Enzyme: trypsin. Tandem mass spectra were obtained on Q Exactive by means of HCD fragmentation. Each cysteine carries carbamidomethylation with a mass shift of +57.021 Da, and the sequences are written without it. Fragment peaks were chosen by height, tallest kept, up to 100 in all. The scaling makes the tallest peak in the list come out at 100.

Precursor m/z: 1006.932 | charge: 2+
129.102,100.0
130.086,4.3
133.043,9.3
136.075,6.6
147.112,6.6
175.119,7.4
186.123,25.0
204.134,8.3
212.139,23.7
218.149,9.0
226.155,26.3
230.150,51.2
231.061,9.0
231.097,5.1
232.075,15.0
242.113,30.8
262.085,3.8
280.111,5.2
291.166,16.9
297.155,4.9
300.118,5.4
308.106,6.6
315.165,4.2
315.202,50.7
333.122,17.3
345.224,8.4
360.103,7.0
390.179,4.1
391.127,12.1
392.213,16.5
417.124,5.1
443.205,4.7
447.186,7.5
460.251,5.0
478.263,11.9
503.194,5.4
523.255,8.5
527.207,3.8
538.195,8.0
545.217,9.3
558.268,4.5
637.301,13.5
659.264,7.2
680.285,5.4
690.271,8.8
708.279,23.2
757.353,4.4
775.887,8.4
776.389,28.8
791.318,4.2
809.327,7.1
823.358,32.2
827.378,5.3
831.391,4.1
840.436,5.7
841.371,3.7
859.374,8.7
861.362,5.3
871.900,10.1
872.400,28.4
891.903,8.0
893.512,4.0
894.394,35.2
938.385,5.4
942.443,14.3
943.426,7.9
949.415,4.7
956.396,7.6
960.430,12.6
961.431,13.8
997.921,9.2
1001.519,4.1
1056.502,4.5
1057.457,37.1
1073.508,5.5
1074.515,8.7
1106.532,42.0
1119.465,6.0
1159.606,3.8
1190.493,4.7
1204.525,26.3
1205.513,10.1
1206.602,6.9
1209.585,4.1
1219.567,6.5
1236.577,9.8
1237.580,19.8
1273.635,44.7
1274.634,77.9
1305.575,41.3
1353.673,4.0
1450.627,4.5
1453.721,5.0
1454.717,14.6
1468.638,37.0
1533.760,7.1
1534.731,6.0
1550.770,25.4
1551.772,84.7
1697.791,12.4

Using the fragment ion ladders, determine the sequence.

Charge 2+ and m/z 1006.932 put the neutral mass of the precursor at 2011.849 Da.

Take water plus a proton (19.018) as the start and read the y series from the C-terminus:
y1 147.112: +128.094 = K
y2 204.134: +57.022 = G
y3 291.166: +87.032 = S
y4 392.213: +101.047 = T
y5 523.255: +131.042 = M
y6 637.301: +114.046 = N
y8 823.358: +186.057 = a gap, perhaps A + D, or E + G
y9 894.394: +71.036 = A
y10 1057.457: +163.063 = Y
y11 1204.525: +147.068 = F
y12 1305.575: +101.050 = T
y13 1468.638: +163.063 = Y
Remainder from the last y ion to MH+: 544.22 = residues not identified by this step

The b ions, taken from the N-terminus, build up from a proton (1.007):
b2 231.061: +230.054 = perhaps D + D
b3 360.103: +129.042 = E
b4 417.124: +57.021 = G
b5 545.217: +128.093 = K
b6 708.279: +163.062 = Y
b7 809.327: +101.048 = T
b8 956.396: +147.069 = F
b9 1119.465: +163.069 = Y
b10 1190.493: +71.028 = A

Reading, N- to C-terminus: <230.054>EGKYTFYA<186.057>NMTSGK (unresolved stretches are given as masses).

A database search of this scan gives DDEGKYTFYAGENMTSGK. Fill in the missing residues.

230.054 = DD (calculated 230.054)
186.057 = GE (calculated 186.064)
Peptide mass: 2011.847 Da (calculated).

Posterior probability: 99%
Assigned peaks: 129.102 y1-H2O, 130.086 y1-NH3, 136.075 Y immonium, 147.112 y1, 186.123 y2-H2O, 204.134 y2, 231.061 b2, 291.166 y3, 297.155 int. EGK-H2O, 315.165 int. EGK, 360.103 b3, 392.213 y4, 417.124 b4, 523.255 y5, 527.207 b5-H2O, 545.217 b5, 637.301 y6, 680.285 a6, 690.271 b6-H2O, 708.279 b6, 791.318 b7-H2O, 809.327 b7, 823.358 y8, 827.378 y15^2, 891.903 y16^2, 894.394 y9, 938.385 b8-H2O, 949.415 y17^2, 956.396 b8, 997.921 parent-H2O^2, 1057.457 y10, 1119.465 b9, 1190.493 b10, 1204.525 y11, 1305.575 y12, 1450.627 y13-H2O, 1468.638 y13